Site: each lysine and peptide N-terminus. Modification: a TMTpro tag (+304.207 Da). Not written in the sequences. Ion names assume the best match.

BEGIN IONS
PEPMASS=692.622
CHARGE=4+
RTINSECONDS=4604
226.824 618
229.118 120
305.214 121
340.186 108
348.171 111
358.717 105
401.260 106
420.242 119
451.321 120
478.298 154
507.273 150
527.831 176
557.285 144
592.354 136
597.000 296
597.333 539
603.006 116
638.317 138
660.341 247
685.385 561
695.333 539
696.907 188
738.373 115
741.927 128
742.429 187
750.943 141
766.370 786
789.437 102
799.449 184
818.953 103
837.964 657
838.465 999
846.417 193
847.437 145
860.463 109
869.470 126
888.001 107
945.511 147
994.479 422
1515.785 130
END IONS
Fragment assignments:
| m/z | ion |
|---|---|
| 660.341 | y6 |
| 846.417 | y7 +W |
| 789.437 | y11++ |
| 837.964 | y12++ +P |
| 420.242 | b1 +D |
| 507.273 | b2 +S |
| 638.317 | b3 +M |
| 695.333 | b4 +G |
| 766.370 | b5 +A |
| 994.479 | b7 +ID |
| 738.373 | a5 |
| 305.214 | cleaved tag |
| 838.465 | y12++ M+1 |
Leading candidate: DSMGAIDVPADKLWGAQTQR
Match confidence: 0.99
Chemical formula: C108[13C]14H197N29[15N]4O37S
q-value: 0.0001
Observed mass: 2766.459 Da

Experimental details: Peptides were produced with trypsin as the protease. Instrument | Orbitrap Fusion Lumos.